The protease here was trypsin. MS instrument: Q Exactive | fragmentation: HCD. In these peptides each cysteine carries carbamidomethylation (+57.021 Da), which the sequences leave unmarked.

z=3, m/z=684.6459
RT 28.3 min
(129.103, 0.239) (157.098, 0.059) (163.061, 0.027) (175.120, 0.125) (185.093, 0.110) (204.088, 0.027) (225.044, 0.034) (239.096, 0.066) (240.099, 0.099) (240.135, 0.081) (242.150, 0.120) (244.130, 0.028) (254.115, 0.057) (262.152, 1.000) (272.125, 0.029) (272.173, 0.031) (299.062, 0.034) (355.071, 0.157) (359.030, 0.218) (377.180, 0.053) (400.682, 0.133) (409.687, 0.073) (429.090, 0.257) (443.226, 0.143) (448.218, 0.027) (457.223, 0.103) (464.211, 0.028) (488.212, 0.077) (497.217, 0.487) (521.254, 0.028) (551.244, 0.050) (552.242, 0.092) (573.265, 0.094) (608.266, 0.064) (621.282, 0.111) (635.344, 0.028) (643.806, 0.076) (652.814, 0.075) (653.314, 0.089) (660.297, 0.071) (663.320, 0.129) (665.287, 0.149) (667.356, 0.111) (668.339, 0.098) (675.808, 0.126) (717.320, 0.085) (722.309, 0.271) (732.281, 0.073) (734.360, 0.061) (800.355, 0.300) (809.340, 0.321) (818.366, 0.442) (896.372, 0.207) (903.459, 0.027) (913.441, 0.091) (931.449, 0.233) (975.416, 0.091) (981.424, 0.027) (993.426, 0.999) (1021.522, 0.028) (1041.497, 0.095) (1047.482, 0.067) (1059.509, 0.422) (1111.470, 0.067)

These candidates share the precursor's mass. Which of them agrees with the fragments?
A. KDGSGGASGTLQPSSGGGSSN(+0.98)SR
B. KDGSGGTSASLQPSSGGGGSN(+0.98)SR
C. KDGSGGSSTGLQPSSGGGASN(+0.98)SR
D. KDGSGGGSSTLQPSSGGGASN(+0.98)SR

The answer is A, KDGSGGASGTLQPSSGGGSSN(+0.98)SR. Matches among the b and y ions: 20 for A, 5 for B, 5 for C and 5 for D.

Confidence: firm, 99%
Peak assignments: 157.10 is int. PS-CO | 175.12 is y1 | 185.09 is int. PS | 242.15 is int. LQ | 244.13 is b2 | 254.12 is int. PSS-H2O | 262.15 is y2 | 272.13 is int. PSS | 377.18 is y3 | 400.68 is b10-H2O 2+ | 409.69 is b10 2+ | 457.22 is b11-H2O 2+ | 464.21 is y4 | 488.21 is y11-H2O 2+ | 497.22 is y11 2+ | 521.25 is b12-H2O 2+ | 551.24 is y5 | 552.24 is y12-H2O 2+ | 573.27 is b7 | 608.27 is y6 | 660.30 is b8 | 665.29 is y7 | 717.32 is b9 | 722.31 is y8 | 800.36 is b10-H2O | 809.34 is y9 | 818.37 is b10 | 896.37 is y10 | 903.46 is a11 | 913.44 is b11-H2O | 931.45 is b11 | 975.42 is y11-H2O | 993.43 is y11 | 1041.50 is b12-H2O | 1059.51 is b12